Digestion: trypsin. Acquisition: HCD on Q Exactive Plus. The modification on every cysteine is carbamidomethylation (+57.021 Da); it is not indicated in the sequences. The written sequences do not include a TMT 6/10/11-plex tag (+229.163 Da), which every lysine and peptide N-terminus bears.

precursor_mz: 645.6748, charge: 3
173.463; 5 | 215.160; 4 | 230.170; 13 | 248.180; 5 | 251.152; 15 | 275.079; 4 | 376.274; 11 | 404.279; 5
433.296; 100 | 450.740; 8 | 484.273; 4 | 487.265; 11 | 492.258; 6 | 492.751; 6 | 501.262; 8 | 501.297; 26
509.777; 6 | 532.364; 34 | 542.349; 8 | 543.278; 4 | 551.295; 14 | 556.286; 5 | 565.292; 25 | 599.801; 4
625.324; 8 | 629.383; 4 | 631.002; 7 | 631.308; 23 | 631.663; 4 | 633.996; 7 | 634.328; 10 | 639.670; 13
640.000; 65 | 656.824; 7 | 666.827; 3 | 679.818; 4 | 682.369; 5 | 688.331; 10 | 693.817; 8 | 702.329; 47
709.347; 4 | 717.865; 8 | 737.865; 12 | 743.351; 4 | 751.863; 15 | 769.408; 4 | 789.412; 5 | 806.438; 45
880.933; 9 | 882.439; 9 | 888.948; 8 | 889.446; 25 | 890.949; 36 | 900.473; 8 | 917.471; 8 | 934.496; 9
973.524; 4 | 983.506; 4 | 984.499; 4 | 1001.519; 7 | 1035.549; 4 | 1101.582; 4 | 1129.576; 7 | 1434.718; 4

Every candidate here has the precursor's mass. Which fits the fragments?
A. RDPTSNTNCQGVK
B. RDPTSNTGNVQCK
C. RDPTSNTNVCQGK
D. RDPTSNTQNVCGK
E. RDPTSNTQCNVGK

Candidate E, RDPTSNTQCNVGK. Matches among the b and y ions: 13 for A, 11 for B, 13 for C, 16 for D and 18 for E.

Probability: 99%
Peaks accounted for: y2 433.296 | precursor-NH3 3+ 640.000 | b10 2+ 702.329 | y5 806.438 | y3 532.364 | b2 501.297 | b8 2+ 565.292 | b2 2+ 251.152 | b11 2+ 751.863 | precursor-H2O 3+ 639.670 | cleaved tag 230.170 | y1 376.274 | y6 934.496 | b7 2+ 501.262 | b6 900.473 | y11 2+ 717.865 | b10-NH3 2+ 693.817 | b6 2+ 450.740 | y6-NH3 917.471 | b8 1129.576 | b7 1001.519 | b7-H2O 2+ 492.258 | b7-NH3 2+ 492.751 | y5-NH3 789.412 | b4-NH3 682.369 | b8-H2O 2+ 556.286 | y4-NH3 629.383 | b7-NH3 984.499 | b2-NH3 484.273 | y7 1035.549 | b7-H2O 983.506 | y11-NH3 2+ 709.347 | a8 1101.582 | b5-NH3 769.408 | a7 973.524 | internal CN 275.079 | y11 1434.718 | b11-NH3 2+ 743.351